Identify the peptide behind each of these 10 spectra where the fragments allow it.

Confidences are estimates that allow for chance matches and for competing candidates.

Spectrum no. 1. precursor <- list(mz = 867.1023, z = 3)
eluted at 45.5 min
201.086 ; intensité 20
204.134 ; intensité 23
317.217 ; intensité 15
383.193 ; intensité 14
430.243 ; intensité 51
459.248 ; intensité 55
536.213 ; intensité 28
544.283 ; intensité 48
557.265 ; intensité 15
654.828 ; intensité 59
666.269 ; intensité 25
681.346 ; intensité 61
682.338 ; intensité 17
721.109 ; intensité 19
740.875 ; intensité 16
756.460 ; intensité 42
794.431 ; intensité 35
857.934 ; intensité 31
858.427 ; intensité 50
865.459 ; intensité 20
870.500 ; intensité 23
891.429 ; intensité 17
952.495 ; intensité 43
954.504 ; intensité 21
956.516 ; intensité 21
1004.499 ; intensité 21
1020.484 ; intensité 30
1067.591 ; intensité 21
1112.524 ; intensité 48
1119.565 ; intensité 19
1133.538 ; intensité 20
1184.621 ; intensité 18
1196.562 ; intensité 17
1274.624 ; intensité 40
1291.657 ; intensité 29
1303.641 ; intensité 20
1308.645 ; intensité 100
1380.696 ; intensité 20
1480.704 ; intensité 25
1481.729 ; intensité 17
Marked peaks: [(430.243, "y4"), (544.283, "y5"), (654.828, "y12 2+"), (681.346, "y6"), (740.875, "y14 2+"), (794.431, "y7"), (865.459, "y8"), (952.495, "y9"), (1020.484, "b7"), (1112.524, "y10"), (1119.565, "b8"), (1274.624, "b10-NH3"), (1291.657, "b10"), (1308.645, "y12"), (1480.704, "y14")]
Peptide candidates: {"K(+57.02)VWYEWAVTAPVC(+57.02)SAIHNPTGR": "unlikely", "(+57.02)-KVWYEWAVTAPVC(+57.02)SAIHNPTGR": "unlikely", "KVWYE(+57.02)WAVTAPVC(+57.02)SAIHNPTGR": "unlikely"}
Positional isomers that this scan does not fully resolve.
Measured neutral mass: 2598.285 Da

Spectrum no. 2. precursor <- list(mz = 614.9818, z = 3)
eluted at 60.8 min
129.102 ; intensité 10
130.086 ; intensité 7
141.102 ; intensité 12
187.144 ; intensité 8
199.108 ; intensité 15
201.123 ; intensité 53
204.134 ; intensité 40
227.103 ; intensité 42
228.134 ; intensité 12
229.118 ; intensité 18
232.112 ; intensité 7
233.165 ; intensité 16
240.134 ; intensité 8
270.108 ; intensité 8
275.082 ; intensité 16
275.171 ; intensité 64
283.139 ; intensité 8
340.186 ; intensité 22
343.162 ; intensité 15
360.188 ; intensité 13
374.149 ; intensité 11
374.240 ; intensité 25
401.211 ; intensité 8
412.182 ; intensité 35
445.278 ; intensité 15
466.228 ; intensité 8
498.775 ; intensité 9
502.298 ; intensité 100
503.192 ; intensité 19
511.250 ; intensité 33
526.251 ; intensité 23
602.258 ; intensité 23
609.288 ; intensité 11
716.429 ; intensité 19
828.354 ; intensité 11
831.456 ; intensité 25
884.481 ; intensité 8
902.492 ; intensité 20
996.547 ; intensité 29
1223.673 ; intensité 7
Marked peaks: no assignments
Peptide candidates: no confident match
Measured neutral mass: 1841.924 Da

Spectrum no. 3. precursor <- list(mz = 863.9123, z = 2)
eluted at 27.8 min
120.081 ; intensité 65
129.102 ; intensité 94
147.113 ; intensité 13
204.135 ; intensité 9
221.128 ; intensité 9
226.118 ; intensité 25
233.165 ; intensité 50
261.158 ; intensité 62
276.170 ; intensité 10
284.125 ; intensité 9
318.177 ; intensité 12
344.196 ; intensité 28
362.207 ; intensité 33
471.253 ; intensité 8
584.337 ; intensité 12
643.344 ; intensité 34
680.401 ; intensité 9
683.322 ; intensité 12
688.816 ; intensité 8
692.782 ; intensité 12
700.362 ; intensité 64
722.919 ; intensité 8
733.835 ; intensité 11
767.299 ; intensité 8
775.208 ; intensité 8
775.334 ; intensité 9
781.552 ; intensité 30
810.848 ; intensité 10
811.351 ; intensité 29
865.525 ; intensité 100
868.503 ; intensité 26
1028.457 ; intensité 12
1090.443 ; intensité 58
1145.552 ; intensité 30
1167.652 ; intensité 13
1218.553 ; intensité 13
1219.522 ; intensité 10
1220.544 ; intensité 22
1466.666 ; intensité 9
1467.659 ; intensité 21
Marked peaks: no assignments
Peptide candidates: no reliable match
Measured neutral mass: 1725.810 Da

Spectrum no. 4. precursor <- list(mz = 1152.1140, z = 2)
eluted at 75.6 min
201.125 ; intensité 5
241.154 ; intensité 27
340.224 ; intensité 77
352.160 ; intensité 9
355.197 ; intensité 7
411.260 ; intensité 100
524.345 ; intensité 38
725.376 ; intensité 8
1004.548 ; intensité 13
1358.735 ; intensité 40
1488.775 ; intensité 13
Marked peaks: [(241.154, "b2"), (340.224, "b3"), (355.197, "int. PEK"), (411.260, "b4"), (524.345, "b5"), (1004.548, "y9"), (1358.735, "y12")]
Peptide candidates: {"(+27.99)-VLVALYEEPEKPNSALDFLK": "possible"}
Measured neutral mass: 2302.213 Da

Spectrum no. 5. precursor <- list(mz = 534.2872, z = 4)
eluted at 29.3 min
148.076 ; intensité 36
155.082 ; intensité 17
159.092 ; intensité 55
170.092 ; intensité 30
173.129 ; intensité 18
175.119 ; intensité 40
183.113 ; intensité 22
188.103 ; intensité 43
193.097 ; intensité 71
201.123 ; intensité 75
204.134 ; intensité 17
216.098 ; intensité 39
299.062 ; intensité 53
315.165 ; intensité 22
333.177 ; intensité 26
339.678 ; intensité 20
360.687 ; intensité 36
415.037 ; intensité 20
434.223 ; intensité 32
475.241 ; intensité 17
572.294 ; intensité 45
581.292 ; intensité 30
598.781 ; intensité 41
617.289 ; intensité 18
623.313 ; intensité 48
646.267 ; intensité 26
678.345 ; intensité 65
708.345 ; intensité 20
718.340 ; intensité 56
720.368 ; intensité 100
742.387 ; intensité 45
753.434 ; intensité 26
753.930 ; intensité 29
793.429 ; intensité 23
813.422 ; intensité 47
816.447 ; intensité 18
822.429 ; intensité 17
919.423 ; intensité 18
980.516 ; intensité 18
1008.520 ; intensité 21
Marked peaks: [(188.103, "a2"), (204.134, "y2"), (216.098, "b2"), (315.165, "b3"), (742.387, "y7"), (813.422, "y8"), (980.516, "a9"), (1008.520, "b9")]
Peptide candidates: {"(+57.02)-SAVADKHELLSLASSNHLGK": "unlikely"}
Measured neutral mass: 2133.120 Da

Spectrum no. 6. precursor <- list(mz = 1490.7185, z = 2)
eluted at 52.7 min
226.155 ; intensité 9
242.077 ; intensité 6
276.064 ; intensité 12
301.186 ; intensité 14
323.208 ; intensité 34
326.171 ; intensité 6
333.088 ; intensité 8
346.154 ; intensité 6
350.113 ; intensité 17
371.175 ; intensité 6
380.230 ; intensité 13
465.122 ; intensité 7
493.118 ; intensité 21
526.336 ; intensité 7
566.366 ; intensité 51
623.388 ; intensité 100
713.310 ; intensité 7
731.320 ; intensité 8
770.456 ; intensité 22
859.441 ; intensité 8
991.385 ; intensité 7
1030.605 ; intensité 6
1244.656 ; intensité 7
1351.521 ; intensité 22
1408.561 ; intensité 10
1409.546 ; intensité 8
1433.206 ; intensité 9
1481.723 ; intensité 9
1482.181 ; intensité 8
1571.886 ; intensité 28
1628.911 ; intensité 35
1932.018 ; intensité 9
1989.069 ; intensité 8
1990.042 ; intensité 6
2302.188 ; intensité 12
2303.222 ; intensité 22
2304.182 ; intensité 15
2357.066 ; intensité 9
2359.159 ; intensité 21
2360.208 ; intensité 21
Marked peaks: no assignments
Peptide candidates: no peptide assigned
Measured neutral mass: 2979.422 Da

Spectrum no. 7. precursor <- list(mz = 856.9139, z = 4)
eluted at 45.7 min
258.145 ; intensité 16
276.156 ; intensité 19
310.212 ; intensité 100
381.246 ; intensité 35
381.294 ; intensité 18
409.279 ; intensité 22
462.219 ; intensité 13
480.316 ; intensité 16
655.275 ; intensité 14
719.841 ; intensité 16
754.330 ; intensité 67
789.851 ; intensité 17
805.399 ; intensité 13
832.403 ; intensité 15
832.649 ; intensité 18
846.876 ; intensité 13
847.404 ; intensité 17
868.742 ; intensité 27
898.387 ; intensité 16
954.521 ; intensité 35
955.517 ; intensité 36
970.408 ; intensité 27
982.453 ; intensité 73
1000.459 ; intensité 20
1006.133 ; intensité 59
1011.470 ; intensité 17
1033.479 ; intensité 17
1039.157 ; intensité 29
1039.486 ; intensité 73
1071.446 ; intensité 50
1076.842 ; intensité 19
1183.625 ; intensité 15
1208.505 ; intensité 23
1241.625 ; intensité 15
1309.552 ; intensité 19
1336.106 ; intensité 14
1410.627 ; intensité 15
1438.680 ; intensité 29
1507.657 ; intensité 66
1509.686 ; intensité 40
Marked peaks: [(258.145, "y2-H2O"), (276.156, "y2"), (310.212, "b3"), (409.279, "b4"), (462.219, "y4"), (480.316, "b5"), (655.275, "y11 2+"), (754.330, "y13 2+"), (789.851, "y14 2+"), (846.876, "y15 2+"), (970.408, "y8"), (982.453, "y25 3+"), (1006.133, "y26 3+"), (1039.157, "y27 3+"), (1039.486, "y27 3+ isotope"), (1071.446, "y9"), (1076.842, "y28 3+"), (1208.505, "y10"), (1309.552, "y11"), (1438.680, "b25 2+"), (1507.657, "y13")]
Peptide candidates: {"VPLVAPE(+57.02)DLRDDIIENAPTTHTEEYSGEEK": "unlikely", "VPLVAPEDLRD(+57.02)DIIENAPTTHTEEYSGEEK": "unlikely", "VPLVAPEDLRDD(+57.02)IIENAPTTHTEEYSGEEK": "unlikely", "VPLVAPED(+57.02)LRDDIIENAPTTHTEEYSGEEK": "unlikely"}
Positional isomers that this scan does not fully resolve.
Measured neutral mass: 3423.626 Da

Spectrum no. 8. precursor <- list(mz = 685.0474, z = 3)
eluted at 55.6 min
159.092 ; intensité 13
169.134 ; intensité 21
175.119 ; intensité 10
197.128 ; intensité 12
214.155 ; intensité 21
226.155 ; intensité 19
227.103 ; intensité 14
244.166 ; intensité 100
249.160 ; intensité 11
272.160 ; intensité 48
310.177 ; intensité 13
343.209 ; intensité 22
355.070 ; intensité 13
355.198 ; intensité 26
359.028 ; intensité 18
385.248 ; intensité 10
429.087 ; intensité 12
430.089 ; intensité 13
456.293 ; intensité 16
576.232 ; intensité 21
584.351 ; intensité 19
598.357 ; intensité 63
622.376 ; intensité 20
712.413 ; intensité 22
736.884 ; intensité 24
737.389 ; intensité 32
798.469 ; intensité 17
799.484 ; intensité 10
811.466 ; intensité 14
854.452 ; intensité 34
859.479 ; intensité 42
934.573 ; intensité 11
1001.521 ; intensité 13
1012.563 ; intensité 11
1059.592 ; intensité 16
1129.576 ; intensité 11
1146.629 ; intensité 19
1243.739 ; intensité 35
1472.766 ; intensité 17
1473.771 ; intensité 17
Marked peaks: [(226.155, "y2-H2O"), (244.166, "y2"), (272.160, "b2"), (355.198, "int. PEK"), (385.248, "b3"), (576.232, "int. PSFED"), (598.357, "y5"), (736.884, "y13 2+"), (737.389, "y13 2+ isotope"), (798.469, "y7"), (1012.563, "y9"), (1472.766, "y13"), (1473.771, "y13 isotope")]
Peptide candidates: {"(+57.02)-TLLPVPSFEDVSIPEKPK": "unlikely"}
Measured neutral mass: 2052.120 Da

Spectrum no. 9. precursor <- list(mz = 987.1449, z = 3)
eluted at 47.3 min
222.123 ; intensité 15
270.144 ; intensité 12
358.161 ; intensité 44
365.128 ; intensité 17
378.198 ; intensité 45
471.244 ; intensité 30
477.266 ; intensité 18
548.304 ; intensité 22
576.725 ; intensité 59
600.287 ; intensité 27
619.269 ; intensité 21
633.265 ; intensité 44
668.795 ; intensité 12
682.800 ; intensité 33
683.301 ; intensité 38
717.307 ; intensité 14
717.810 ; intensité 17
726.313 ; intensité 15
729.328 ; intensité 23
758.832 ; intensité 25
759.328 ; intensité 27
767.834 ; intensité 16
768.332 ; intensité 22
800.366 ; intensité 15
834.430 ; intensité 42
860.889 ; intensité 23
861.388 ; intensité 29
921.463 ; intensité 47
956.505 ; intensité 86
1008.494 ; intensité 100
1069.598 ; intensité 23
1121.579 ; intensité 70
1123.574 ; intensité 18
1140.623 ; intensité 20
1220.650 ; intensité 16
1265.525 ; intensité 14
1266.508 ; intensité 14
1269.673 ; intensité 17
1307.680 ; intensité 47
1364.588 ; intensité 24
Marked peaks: [(378.198, "y4"), (477.266, "y5"), (548.304, "y6"), (768.332, "b12-H2O 2+"), (834.430, "y9"), (921.463, "y10"), (1008.494, "y11"), (1121.579, "y12"), (1220.650, "y13"), (1266.508, "b9"), (1307.680, "y14")]
Peptide candidates: {"FC(+57.02)K(+58.01)YEHDDIVSTVSVLSSGTQAVSGSK": "unlikely"}
Measured neutral mass: 2958.413 Da

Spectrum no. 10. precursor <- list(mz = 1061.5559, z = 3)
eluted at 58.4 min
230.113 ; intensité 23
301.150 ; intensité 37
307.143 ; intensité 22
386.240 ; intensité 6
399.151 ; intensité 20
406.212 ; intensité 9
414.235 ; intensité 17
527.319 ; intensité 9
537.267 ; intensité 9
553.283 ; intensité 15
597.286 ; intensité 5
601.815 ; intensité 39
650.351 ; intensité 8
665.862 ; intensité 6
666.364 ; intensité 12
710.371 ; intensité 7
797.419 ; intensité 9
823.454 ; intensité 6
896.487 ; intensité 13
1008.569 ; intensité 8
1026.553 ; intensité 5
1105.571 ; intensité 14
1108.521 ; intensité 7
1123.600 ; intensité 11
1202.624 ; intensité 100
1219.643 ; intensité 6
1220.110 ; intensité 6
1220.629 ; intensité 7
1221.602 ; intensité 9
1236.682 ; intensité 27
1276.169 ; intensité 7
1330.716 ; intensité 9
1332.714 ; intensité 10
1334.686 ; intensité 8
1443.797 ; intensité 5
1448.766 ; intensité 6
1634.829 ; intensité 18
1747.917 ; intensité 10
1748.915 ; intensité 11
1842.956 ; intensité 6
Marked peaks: no assignments
Peptide candidates: no reliable match
Measured neutral mass: 3181.646 Da

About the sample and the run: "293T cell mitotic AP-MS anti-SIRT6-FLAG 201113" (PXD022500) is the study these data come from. organism=Homo sapiens. Recorded for this sample: strain: HEK293T; material: cells; treatment: paclitaxel (mitotic arrest); time: mitosis; medium: DMEM with 10% fetal bovine serum; extract: anti-FLAG immunoprecipitation, in-gel digest. Digestion of the proteins employed trypsin. Instrument: Q Exactive HF, HCD.